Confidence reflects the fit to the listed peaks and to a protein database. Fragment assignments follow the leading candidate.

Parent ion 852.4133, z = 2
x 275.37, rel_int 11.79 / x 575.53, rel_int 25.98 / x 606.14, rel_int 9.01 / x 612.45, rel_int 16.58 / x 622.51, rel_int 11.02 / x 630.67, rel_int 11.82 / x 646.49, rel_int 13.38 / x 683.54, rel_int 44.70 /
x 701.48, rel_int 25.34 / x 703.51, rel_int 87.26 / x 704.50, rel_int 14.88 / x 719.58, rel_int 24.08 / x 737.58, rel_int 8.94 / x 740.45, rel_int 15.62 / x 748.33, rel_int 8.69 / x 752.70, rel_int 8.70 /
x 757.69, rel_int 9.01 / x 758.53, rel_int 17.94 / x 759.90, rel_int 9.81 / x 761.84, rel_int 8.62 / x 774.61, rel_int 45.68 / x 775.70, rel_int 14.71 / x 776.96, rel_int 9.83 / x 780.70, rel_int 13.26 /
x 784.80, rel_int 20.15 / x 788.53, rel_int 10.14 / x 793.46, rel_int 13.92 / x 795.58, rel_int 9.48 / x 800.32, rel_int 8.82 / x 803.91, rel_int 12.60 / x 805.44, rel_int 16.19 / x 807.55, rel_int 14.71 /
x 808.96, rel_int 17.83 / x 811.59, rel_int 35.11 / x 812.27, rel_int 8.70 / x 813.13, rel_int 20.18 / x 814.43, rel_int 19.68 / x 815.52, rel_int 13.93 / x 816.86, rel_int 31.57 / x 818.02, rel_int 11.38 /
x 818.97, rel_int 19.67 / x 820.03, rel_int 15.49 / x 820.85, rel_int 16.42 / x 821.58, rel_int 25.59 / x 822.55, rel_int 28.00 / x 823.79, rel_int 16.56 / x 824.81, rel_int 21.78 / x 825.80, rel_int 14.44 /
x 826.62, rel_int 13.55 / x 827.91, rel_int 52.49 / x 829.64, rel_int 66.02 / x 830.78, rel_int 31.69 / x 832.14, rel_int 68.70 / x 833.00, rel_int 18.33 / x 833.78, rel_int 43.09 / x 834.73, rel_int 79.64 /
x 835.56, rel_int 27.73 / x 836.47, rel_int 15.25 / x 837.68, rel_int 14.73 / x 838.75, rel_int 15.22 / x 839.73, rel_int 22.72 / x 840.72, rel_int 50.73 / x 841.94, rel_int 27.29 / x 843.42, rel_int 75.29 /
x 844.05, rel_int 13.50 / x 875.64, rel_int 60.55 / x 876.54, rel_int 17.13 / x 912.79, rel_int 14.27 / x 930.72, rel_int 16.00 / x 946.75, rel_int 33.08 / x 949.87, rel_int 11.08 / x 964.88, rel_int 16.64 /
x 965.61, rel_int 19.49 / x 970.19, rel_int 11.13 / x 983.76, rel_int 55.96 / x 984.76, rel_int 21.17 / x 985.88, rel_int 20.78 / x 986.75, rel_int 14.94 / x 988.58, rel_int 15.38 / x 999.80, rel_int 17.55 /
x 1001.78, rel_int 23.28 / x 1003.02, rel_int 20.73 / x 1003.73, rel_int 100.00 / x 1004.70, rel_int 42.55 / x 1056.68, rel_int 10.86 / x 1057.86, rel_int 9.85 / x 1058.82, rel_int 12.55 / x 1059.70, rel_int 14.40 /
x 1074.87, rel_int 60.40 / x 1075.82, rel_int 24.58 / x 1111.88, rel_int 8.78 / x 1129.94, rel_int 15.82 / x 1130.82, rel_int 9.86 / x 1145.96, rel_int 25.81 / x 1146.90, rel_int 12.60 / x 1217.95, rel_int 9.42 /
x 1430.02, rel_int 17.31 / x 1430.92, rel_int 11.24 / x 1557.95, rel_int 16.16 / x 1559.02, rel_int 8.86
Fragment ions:
y3 +GAK: 275.37
y6 +NGE: 575.53
y7 +A: 646.49
y8 +G: 703.51
y9 +A: 774.61
y10 +T: 875.64
y11 +A: 946.75
y12 +G: 1003.73
y13 +A: 1074.87
y18++: 752.70
b7: 630.67
b8 +A: 701.48
b9 +G: 758.53
b10 +A: 829.64
b11 +T: 930.72
b12 +A: 1001.78
b13 +G: 1058.82
b17: 1430.02
b19 +GA: 1557.95
b7-H2O: 612.45
b8-H2O: 683.54
b10-H2O: 811.59
b12-H2O: 983.76
parent-H2O++: 843.42
y8 M+1: 704.50
y9 M+1: 775.70
b10 M+1: 830.78
y10 M+1: 876.54
b12-H2O M+1: 984.76
y12 M+1: 1004.70
y13 M+1: 1075.82
b17 M+1: 1430.92
b19 M+1: 1559.02
Best match: TVESAAAAGATAGANGEGAK
Confidence: 0.99
Could also be: none in contention
Calculated mass: 1702.8122 Da
Explained intensity: 46%
Protein: RRM domain-containing protein (SELMODRAFT_151471, D8S0D1)
Species: Selaginella moellendorffii
Neutral mass: 1702.812 Da

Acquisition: The specimen is from Selaginella moellendorffii. Experimental condition: run type: fraction series; material: green tissue; extract: native protein extract, size exclusion chromatography; fraction: SEC fraction 20. Proteins were digested with trypsin. These spectra were measured on Orbitrap Fusion Lumos. Expect fragment mass errors of up to 0.5 m/z.